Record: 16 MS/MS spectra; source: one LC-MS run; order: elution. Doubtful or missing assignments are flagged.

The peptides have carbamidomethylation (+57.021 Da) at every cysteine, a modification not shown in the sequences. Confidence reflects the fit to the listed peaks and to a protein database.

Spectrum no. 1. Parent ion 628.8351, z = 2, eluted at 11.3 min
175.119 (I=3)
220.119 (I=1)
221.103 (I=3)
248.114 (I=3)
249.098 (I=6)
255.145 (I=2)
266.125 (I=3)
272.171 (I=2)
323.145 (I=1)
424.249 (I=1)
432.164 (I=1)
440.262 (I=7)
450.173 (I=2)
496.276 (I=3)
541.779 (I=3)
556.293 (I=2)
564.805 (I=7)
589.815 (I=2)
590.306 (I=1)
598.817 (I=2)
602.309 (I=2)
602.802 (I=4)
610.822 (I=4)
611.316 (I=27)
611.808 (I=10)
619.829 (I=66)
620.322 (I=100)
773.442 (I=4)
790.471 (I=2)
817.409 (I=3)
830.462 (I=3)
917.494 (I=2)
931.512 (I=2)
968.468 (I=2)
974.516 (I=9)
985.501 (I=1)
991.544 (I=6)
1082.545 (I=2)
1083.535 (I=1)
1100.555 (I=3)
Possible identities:
1. QHGSGPPRPAPR - 99%
Bonds covered: 8 of 11 | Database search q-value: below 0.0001 | Protein: Rhoptry neck protein RON5 (RON5, S8ERS3)
Identified fragments: y_1 (175.119), b_2-H2O (248.114), b_2-NH3 (249.098), y_2-NH3 (255.145), b_2 (266.125), y_2 (272.171), b_3 (323.145), y_8²⁺ (424.249), y_4 (440.262), b_5-NH3 (450.173), y_10²⁺ (496.276), b_11²⁺ (541.779), y_11-NH3²⁺ (556.293), y_11²⁺ (564.805), parent-H2O²⁺ (619.829), parent-NH3²⁺ (620.322), y_7-NH3 (773.442), y_7 (790.471), b_8 (817.409), y_8-NH3 (830.462), y_9-NH3 (917.494), b_10-NH3 (968.468), y_10-NH3 (974.516), b_10 (985.501), y_10 (991.544), b_11 (1082.545)

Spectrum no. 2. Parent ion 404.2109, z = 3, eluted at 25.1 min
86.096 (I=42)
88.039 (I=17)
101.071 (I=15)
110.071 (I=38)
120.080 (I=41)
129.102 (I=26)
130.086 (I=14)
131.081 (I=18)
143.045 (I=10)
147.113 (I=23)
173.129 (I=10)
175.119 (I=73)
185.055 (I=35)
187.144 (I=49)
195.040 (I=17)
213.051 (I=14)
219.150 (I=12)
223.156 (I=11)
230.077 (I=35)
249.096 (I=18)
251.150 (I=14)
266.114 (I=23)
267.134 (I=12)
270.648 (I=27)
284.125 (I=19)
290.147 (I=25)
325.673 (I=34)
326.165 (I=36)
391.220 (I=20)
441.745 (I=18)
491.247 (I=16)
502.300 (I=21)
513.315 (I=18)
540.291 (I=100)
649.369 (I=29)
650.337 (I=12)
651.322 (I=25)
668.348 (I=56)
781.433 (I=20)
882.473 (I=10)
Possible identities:
1. DNVTLQHIDR - 99%
Bonds covered: 7 of 9 | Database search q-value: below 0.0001 | Protein: Serine/threonine-protein phosphatase (TGME49_251850, S8GAA8)
Identified fragments: L/I immonium (86.096), a_1 (88.039), Q immonium (101.071), H immonium (110.071), y_1 (175.119), b_2-NH3 (213.051), internal HI-CO (223.156), b_2 (230.077), internal HI (251.150), y_4²⁺ (270.648), y_2 (290.147), y_5-H2O²⁺ (325.673), y_5-NH3²⁺ (326.165), y_6²⁺ (391.220), y_7²⁺ (441.745), y_4 (540.291), y_5-H2O (650.337), y_5-NH3 (651.322), y_5 (668.348), y_6 (781.433), y_7 (882.473)

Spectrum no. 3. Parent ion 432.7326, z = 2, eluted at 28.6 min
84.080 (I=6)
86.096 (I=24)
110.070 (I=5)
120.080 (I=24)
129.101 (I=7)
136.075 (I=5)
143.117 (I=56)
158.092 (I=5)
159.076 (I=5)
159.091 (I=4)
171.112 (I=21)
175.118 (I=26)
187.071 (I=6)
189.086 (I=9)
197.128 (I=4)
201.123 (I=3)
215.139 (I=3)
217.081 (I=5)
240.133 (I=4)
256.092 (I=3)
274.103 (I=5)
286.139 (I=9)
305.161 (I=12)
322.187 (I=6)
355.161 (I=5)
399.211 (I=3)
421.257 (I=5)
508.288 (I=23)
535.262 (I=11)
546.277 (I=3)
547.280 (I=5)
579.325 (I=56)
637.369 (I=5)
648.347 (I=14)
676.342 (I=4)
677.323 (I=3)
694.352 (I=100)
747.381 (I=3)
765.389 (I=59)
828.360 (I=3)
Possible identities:
1. VADASVFR - 99%
Bonds covered: 7 of 7 | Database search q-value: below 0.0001 | Protein: AP2 domain transcription factor AP2VIII-7 (AP2VIII7, S8F0Y8)
Identified fragments: F immonium (120.080), a_2 (143.117), y_1-NH3 (158.092), internal AS (159.076), b_2 (171.112), y_1 (175.118), internal AD (187.071), internal DAS-H2O (256.092), internal DAS (274.103), b_3 (286.139), y_2-NH3 (305.161), y_2 (322.187), y_3 (421.257), y_4 (508.288), y_5 (579.325), y_6-H2O (676.342), y_6-NH3 (677.323), y_6 (694.352), y_7-H2O (747.381), y_7 (765.389)

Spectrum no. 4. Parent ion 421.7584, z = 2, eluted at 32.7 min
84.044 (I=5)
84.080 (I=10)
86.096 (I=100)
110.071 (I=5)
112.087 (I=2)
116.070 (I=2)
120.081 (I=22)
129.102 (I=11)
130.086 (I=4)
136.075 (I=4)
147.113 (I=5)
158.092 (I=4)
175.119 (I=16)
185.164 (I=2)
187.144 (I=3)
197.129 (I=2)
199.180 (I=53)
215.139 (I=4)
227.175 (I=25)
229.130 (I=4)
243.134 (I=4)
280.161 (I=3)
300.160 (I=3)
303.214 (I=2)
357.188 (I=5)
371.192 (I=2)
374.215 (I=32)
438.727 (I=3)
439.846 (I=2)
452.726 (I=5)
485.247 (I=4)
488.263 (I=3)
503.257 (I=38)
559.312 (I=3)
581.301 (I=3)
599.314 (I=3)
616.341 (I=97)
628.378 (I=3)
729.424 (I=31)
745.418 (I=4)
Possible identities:
1. ILLEGAAR - 99%
Bonds covered: 5 of 7 | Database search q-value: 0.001 | Protein: Uncharacterized protein (TGME49_231460, S8EZW8)
Identified fragments: E-H2O immonium (84.044), L/I immonium (86.096), R-NH3 immonium (112.087), y_1-NH3 (158.092), y_1 (175.119), a_2 (199.180), internal LE-CO (215.139), b_2 (227.175), y_2-NH3 (229.130), internal LE (243.134), y_6-NH3²⁺ (300.160), y_4-NH3 (357.188), internal LEGA (371.192), y_4 (374.215), y_5-H2O (485.247), y_5 (503.257), y_6-NH3 (599.314), y_6 (616.341), y_7 (729.424)

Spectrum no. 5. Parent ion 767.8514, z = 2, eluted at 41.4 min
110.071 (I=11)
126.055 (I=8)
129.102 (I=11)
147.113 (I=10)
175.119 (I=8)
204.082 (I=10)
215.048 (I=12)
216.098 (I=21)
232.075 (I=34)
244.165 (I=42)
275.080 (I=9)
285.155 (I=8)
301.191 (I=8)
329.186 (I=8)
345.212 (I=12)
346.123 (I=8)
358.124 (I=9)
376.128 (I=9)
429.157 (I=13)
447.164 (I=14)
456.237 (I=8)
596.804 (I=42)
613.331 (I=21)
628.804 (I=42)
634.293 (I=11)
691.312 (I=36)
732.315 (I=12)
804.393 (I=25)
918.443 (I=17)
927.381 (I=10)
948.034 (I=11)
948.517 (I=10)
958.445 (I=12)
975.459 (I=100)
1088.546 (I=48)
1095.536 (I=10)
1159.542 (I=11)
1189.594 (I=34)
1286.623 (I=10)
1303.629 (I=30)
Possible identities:
1. ACNTLGNLGCETPK - 99%
Bonds covered: 11 of 13 | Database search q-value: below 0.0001 | Protein: Armadillo/beta-catenin family repeat-containing protein (TGME49_294770, A0A125YN22)
Identified fragments: y_1-H2O (129.102), y_1 (147.113), a_2 (204.082), internal NT (216.098), b_2 (232.075), y_2 (244.165), internal CN (275.080), internal LGN (285.155), y_3 (345.212), b_3 (346.123), internal CNT (376.128), b_4-H2O (429.157), b_4 (447.164), y_4-H2O (456.237), y_5 (634.293), y_6 (691.312), y_7 (804.393), y_8 (918.443), y_9-NH3 (958.445), y_9 (975.459), y_10 (1088.546), y_11 (1189.594), y_12-NH3 (1286.623), y_12 (1303.629)

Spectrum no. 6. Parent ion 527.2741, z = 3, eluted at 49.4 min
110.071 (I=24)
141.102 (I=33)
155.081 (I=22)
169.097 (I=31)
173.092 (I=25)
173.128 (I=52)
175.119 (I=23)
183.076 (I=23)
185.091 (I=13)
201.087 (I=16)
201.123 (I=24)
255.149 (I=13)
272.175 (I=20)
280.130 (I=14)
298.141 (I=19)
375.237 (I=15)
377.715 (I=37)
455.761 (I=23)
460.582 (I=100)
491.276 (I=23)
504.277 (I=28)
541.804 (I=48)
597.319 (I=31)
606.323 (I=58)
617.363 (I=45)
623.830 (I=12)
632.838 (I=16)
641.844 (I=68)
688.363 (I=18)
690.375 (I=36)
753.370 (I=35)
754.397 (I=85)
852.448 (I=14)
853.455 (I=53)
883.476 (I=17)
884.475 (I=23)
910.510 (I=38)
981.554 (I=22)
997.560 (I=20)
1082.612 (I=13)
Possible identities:
1. EAPAETAGVHLELSR - 99%
Bonds covered: 11 of 14 | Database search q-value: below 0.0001 | Protein: Uncharacterized protein (TGME49_287180, S8F8A7)
Identified fragments: H immonium (110.071), internal AP-CO (141.102), internal AP (169.097), a_2 (173.092), internal LS-CO (173.128), y_1 (175.119), b_2-H2O (183.076), b_2 (201.087), internal LS (201.123), b_3-H2O (280.130), b_3 (298.141), y_3 (375.237), y_6²⁺ (377.715), y_8²⁺ (455.761), y_13³⁺ (460.582), y_9²⁺ (491.276), y_4 (504.277), y_10²⁺ (541.804), y_11-H2O²⁺ (597.319), y_11²⁺ (606.323), y_5 (617.363), y_12-H2O²⁺ (632.838), y_12²⁺ (641.844), y_13²⁺ (690.375), y_8 (910.510), y_9 (981.554), y_10 (1082.612)

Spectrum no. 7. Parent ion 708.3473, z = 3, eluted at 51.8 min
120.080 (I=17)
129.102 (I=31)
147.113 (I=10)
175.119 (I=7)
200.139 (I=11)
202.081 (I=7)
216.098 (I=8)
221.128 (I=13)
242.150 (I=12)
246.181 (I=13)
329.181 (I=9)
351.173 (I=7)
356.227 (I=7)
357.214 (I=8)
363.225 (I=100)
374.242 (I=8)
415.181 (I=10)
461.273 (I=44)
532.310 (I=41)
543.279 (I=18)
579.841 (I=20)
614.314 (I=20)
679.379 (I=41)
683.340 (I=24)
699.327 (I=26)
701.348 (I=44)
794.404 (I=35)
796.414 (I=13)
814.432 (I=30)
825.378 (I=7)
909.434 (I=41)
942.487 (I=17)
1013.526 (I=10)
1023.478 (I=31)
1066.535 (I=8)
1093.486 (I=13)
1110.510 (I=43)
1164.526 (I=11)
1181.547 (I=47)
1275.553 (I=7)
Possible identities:
1. AKEDVASLQASNDDFASQVK - 99%
Bonds covered: 17 of 19 | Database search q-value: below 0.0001 | Protein: Myosin F (TGME49_278870, A0A125YRU2)
Identified fragments: F immonium (120.080), y_1-H2O (129.102), y_1 (147.113), b_2 (200.139), internal SN (202.081), internal SQ (216.098), internal LQ (242.150), y_2 (246.181), b_3 (329.181), b_7²⁺ (351.173), y_3-H2O (356.227), y_3-NH3 (357.214), y_3 (374.242), internal EDVA (415.181), y_4 (461.273), y_5 (532.310), b_5 (543.279), b_6 (614.314), y_6 (679.379), b_7-H2O (683.340), b_7 (701.348), y_7 (794.404), b_8-H2O (796.414), b_8 (814.432), y_8 (909.434), b_9 (942.487), b_10 (1013.526), y_9 (1023.478), y_10-NH3 (1093.486), y_10 (1110.510), y_11-NH3 (1164.526), y_11 (1181.547)

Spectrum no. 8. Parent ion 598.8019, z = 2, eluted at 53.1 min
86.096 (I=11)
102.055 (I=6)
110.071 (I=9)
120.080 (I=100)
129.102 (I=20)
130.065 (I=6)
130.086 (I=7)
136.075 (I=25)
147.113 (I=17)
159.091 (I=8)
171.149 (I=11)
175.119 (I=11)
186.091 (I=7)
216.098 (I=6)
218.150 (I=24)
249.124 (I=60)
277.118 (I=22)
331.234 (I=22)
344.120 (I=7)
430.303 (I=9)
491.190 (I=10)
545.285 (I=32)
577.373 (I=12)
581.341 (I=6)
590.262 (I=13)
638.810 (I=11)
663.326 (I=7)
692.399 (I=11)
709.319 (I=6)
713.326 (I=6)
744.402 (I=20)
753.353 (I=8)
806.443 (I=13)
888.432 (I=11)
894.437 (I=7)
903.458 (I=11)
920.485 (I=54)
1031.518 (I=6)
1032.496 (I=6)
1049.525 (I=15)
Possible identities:
1. FENNDFVIAK - 99%
Bonds covered: 9 of 9 | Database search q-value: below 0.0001 | Protein: Zinc finger (CCCH type) motif-containing protein (TGME49_256820, S8GBL0)
Identified fragments: L/I immonium (86.096), E immonium (102.055), F immonium (120.080), y_1-H2O (129.102), y_1-NH3 (130.086), y_1 (147.113), y_2 (218.150), a_2 (249.124), b_2 (277.118), y_3 (331.234), internal NND (344.120), y_4 (430.303), internal NNDF (491.190), y_5 (577.373), y_6 (692.399), y_7 (806.443), y_8-NH3 (903.458), y_8 (920.485), y_9-H2O (1031.518), y_9 (1049.525)

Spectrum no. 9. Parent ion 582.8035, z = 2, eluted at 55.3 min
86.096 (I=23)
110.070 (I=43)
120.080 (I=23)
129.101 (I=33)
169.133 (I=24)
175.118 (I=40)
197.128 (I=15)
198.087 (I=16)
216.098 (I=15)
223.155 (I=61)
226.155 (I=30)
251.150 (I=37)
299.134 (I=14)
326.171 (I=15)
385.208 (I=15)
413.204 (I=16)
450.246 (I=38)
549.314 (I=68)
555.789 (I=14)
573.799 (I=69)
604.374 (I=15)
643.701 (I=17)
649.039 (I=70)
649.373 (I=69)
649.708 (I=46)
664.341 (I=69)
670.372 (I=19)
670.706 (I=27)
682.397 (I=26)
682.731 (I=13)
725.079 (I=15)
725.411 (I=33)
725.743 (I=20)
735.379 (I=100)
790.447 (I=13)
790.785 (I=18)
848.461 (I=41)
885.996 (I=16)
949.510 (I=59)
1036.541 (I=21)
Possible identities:
1. QSTLADVGAFR - 99%
Bonds covered: 8 of 10 | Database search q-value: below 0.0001 | Protein: PLU-1 family protein (TGME49_253750, S8F7G4)
Identified fragments: L/I immonium (86.096), F immonium (120.080), y_1 (175.118), b_2-H2O (198.087), b_2 (216.098), b_3-H2O (299.134), b_4-NH3 (413.204), y_4 (450.246), y_5 (549.314), parent-H2O²⁺ (573.799), y_6 (664.341), y_7 (735.379), y_8 (848.461), y_9 (949.510), y_10 (1036.541)

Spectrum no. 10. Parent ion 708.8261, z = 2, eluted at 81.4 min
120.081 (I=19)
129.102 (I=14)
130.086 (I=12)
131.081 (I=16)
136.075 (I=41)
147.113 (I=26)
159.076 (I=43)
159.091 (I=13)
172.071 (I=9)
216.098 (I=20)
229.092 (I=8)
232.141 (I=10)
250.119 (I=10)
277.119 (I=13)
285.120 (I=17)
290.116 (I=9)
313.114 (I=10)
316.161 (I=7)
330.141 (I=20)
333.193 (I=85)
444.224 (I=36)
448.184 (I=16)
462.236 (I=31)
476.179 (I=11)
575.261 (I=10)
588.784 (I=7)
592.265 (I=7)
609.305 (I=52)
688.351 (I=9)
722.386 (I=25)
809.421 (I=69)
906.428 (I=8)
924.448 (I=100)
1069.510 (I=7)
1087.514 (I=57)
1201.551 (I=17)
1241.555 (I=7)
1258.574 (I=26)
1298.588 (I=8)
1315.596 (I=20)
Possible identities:
1. TGGNYDSLFEWK - 99%
Bonds covered: 11 of 11 | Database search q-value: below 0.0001 | Protein: Uncharacterized protein (TGME49_230850, A0A125YFA7)
Identified fragments: F immonium (120.081), y_1-H2O (129.102), y_1-NH3 (130.086), a_2 (131.081), Y immonium (136.075), y_1 (147.113), b_2 (159.076), W immonium (159.091), internal GN (172.071), b_3 (216.098), internal GGN (229.092), internal FE (277.119), b_4-NH3 (313.114), b_4 (330.141), y_2 (333.193), y_3-H2O (444.224), y_3 (462.236), b_5-NH3 (476.179), y_4 (609.305), y_5 (722.386), y_6 (809.421), y_7 (924.448), y_8-H2O (1069.510), y_8 (1087.514), y_9 (1201.551), y_10-NH3 (1241.555), y_10 (1258.574), y_11 (1315.596)

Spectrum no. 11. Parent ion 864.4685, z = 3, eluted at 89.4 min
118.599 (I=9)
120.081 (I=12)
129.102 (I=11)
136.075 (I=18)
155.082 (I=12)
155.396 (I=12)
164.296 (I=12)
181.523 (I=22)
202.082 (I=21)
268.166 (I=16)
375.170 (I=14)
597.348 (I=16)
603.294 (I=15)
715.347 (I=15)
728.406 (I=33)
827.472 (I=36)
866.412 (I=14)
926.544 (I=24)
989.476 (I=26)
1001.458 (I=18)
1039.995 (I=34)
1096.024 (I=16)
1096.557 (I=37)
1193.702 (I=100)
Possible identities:
1. NSASQGQQSLLNVAPGIVVSGQLPAR - 60%
Identified fragments: internal PG (155.082), b_2 (202.082), internal VAP (268.166), y_12²⁺ (597.348), y_7 (728.406), y_8 (827.472), y_9 (926.544), b_10 (1001.458), y_12 (1193.702)

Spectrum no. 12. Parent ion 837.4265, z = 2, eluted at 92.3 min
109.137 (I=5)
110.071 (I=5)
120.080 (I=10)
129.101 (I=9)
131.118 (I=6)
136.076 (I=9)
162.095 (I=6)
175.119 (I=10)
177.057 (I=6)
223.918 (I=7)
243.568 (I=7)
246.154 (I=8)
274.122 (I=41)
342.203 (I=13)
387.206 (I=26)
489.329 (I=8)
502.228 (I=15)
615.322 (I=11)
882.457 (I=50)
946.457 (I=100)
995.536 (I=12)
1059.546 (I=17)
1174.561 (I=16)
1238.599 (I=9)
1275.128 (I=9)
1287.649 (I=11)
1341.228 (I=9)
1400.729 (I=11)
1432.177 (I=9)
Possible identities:
1. LCILDLPPLM(ox)SEEK - 90%
Bonds covered: 5 of 13 | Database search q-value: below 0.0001 | Protein: Splicing factor U2AF protein (TGME49_308920, A0A125YHH5)
Identified fragments: y_1-H2O (129.101), b_2 (274.122), internal ILD (342.203), b_3 (387.206), b_5 (615.322), y_8-CH4SO (882.457), y_8 (946.457), y_9-CH4SO (995.536), y_9 (1059.546), y_10 (1174.561), y_11 (1287.649), y_12 (1400.729)

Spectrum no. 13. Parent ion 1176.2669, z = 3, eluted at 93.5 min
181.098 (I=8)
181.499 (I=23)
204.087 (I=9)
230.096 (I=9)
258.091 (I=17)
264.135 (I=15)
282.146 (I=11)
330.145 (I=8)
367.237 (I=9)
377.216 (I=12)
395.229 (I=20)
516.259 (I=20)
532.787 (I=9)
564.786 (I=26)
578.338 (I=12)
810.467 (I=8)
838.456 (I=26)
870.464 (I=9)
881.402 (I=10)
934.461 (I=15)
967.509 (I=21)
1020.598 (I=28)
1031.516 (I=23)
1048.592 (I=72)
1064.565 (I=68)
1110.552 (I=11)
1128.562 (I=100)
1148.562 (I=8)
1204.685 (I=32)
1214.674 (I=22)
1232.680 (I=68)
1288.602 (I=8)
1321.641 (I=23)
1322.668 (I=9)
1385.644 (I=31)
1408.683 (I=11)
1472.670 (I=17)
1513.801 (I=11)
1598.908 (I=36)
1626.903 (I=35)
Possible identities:
1. RPQPVPYPLPSPPSLPTMVSPCPPPEAM(ox)IETK - 90%
Bonds covered: 12 of 31 | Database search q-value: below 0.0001 | Protein: Alveolin domain containing intermediate filament IMC14 (ALV9, A0A125YGR4)
Identified fragments: internal PC-CO (230.096), internal PC (258.091), internal PSP-H2O (264.135), internal PSP (282.146), internal PLPS (395.229), y_9²⁺ (516.259), y_10-CH4SO²⁺ (532.787), y_10²⁺ (564.786), b_5 (578.338), a_7 (810.467), b_7 (838.456), y_8 (934.461), y_9-CH4SO (967.509), a_9 (1020.598), y_9 (1031.516), b_9 (1048.592), y_10-CH4SO (1064.565), y_10-H2O (1110.552), y_10 (1128.562), a_11 (1204.685), b_11-H2O (1214.674), b_11 (1232.680), y_11 (1288.602), y_12-CH4SO (1321.641), y_12 (1385.644), y_13-CH4SO (1408.683), y_13 (1472.670), b_14 (1513.801), a_15 (1598.908), b_15 (1626.903)

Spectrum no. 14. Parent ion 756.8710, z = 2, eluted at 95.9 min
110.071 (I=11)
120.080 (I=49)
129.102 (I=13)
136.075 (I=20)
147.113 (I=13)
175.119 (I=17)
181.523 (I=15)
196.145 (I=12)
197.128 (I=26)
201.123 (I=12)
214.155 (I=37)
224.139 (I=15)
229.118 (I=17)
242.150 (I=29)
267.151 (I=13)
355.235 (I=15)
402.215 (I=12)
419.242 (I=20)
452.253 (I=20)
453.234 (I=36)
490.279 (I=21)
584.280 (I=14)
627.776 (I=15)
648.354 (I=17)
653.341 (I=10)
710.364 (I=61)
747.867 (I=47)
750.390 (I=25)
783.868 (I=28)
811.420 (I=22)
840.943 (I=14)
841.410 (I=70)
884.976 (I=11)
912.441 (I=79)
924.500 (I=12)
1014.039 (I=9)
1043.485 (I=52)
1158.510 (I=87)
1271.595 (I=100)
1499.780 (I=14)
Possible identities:
1. QLLDMAMGYAPFR - 99%
Bonds covered: 10 of 12 | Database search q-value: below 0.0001 | Protein: DEAD/DEAH box helicase domain-containing protein (TGME49_203220, S8F605)
Identified fragments: F immonium (120.080), Y immonium (136.075), y_1 (175.119), internal LD-CO (201.123), a_2 (214.155), b_2-H2O (224.139), internal LD (229.118), b_2 (242.150), b_3 (355.235), y_3-NH3 (402.215), y_3 (419.242), b_4-H2O (452.253), b_4-NH3 (453.234), y_4 (490.279), b_5-NH3 (584.280), y_5 (653.341), y_6 (710.364), parent-H2O²⁺ (747.867), y_7 (841.410), y_8 (912.441), y_9 (1043.485), y_10 (1158.510), y_11 (1271.595)

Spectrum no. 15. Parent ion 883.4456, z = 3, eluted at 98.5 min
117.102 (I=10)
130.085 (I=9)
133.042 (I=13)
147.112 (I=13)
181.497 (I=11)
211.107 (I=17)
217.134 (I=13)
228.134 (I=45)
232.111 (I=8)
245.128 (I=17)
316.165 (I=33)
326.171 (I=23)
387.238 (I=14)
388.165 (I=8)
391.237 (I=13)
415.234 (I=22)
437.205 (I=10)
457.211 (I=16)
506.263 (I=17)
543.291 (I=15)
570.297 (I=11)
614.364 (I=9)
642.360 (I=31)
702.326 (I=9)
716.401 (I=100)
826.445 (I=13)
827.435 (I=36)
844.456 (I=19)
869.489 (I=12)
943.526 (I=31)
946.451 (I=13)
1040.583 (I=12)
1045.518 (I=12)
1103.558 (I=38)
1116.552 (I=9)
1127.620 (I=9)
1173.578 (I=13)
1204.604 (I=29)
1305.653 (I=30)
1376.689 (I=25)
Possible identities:
1. VQPFAVGGLSGCVATTCVQPIDMIK - 99%
Bonds covered: 15 of 24 | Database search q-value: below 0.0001 | Protein: 2-oxoglutarate/malate translocase OMT (OMT, A0A125YNC4)
Identified fragments: y_1-NH3 (130.085), C(cam) immonium (133.042), y_1 (147.112), b_2-NH3 (211.107), internal PF-CO (217.134), b_2 (228.134), internal PF (245.128), internal PFA (316.165), internal PID (326.171), internal CVQ (388.165), y_3 (391.237), internal PFAV (415.234), internal PIDM (457.211), y_4 (506.263), b_5 (543.291), internal PIDMI (570.297), a_6 (614.364), b_6 (642.360), y_6 (716.401), y_7-H2O (826.445), y_7-NH3 (827.435), y_7 (844.456), b_9 (869.489), y_8 (943.526), y_9 (1103.558), b_12 (1173.578), y_10 (1204.604), y_11 (1305.653), y_12 (1376.689)

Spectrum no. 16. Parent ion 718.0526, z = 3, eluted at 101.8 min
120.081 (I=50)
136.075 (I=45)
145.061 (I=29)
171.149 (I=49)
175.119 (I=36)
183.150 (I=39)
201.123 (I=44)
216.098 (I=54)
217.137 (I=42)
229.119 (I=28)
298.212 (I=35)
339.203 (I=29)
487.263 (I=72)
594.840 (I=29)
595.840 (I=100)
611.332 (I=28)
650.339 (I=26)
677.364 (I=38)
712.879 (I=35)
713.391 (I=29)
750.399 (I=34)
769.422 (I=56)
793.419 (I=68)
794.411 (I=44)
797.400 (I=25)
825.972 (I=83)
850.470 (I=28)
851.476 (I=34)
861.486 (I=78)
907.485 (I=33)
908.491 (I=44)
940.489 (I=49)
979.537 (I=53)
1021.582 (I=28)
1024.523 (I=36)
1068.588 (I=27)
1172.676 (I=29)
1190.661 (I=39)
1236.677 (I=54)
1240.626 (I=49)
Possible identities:
1. SGASQAIIALGDKFFSSPLSR - 99%
Bonds covered: 11 of 20 | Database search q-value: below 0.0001 | Protein: HECT-domain (Ubiquitin-transferase) domain-containing protein (TGME49_280660, S8GMU2)
Identified fragments: F immonium (120.081), b_2 (145.061), y_1 (175.119), b_3 (216.098), internal AII (298.212), y_12²⁺ (677.364), y_13²⁺ (712.879), y_14²⁺ (769.422), y_7 (793.419), y_16²⁺ (861.486), y_8 (940.489), y_9 (1068.588), y_11 (1240.626)

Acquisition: Species of origin: Toxoplasma gondii ME49. Bead-bound proteins boiled in reducing buffer, partly separated on 12% Bis-Tris gel, Coomassie-stained, excised, reduced, alkylated, trypsin-digested in gel; 2 h C18 nanoLC on Orbitrap Eclipse, data-dependent HCD MS2. Recorded for this sample: strain: ME49; extract: in-gel tryptic digest. Digestion of the proteins employed trypsin. Spectrometer: Orbitrap Eclipse.